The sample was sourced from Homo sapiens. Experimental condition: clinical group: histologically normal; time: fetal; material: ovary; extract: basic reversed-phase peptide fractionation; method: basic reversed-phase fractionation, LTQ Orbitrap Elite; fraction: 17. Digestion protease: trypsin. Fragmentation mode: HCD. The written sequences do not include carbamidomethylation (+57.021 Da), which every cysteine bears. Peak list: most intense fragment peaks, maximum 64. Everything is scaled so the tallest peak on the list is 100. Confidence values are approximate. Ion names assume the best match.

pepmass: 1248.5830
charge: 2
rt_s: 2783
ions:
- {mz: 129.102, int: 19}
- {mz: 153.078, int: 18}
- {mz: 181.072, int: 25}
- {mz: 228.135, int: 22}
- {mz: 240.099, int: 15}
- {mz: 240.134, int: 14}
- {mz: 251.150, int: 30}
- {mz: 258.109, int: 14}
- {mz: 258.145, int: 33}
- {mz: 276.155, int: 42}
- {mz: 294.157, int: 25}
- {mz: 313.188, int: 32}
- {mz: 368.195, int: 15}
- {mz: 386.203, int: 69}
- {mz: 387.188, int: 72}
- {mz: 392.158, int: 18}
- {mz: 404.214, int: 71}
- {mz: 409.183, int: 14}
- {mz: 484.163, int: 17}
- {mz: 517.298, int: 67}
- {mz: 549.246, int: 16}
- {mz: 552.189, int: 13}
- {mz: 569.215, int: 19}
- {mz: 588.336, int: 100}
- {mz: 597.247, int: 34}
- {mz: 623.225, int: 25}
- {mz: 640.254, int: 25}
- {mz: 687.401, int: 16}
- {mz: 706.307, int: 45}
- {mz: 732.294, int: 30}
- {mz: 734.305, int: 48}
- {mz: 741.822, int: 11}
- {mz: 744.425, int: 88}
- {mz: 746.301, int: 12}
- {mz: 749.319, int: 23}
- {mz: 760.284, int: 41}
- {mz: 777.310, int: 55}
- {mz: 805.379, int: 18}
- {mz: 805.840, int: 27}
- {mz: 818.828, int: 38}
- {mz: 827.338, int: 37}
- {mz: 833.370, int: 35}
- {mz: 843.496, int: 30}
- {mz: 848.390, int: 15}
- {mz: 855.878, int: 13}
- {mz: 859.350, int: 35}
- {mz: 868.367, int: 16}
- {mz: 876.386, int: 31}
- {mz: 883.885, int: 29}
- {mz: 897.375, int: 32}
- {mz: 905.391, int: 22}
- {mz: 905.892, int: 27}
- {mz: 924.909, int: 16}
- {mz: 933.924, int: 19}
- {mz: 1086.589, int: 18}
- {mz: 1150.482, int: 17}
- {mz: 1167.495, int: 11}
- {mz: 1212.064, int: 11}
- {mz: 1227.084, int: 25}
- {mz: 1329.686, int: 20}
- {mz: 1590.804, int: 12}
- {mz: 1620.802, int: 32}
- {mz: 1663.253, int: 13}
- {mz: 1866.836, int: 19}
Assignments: y5 = 588.336, y7 = 744.425, y3-NH3 = 387.188, y3 = 404.214, y3-H2O = 386.203, y4 = 517.298, b6 = 777.310, y2 = 276.155, b13-NH3++ = 818.828, b13++ = 827.338, y2-H2O = 258.145, internal AIQ = 313.188, y14 = 1620.802, b7 = 876.386, y8 = 843.496, b15++ isotope = 905.892, b2 = 294.157, b5 = 640.254, b1 = 181.072, a6 = 749.319, internal GVA = 228.135, b15++ = 905.391, b4 = 569.215, y1-H2O = 129.102, a1 = 153.078, y10 = 1086.589, internal DCAH = 484.163, b9-NH3 = 1150.482, y6 = 687.401, b14-NH3++ = 868.367, internal QE-H2O = 240.099, b3 = 409.183, internal QE = 258.109, b9 = 1167.495
Ranking: {"[+43.0058]-HIDCAHVYQNENEVGVAIQEK": 0.99}
Modifications: carbamylation on the N-terminus
Molecular formula: C105H162N32O37S
Calculated monoisotopic mass: 2495.1499 Da
Error: +0.6 ppm
Measured neutral mass: 2495.151 Da
Order taken from the database: Y8-Q9, N10-E11, N12-E13, E20-K21